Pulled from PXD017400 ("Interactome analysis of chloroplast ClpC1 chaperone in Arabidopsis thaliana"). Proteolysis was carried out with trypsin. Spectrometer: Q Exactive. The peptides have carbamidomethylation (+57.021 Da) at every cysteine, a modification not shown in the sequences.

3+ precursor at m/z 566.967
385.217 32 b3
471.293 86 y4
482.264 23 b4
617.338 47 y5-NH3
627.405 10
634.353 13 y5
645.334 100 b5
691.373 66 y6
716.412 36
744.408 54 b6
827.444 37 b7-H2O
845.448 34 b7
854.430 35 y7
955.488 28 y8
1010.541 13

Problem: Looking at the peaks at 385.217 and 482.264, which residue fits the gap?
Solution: Here the gap is 97.047, a match for proline (P) with its residue mass of 97.053.

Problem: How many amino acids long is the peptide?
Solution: The peptide is 14 residues long.

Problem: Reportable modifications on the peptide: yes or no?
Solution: No, none to report.

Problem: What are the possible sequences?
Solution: RVEPYVTYGYPNLK - 0.99

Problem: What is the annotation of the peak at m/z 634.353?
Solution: The peak at m/z 634.353 belongs to y5, i.e. the last 5 residues (YPNLK), charge 1+.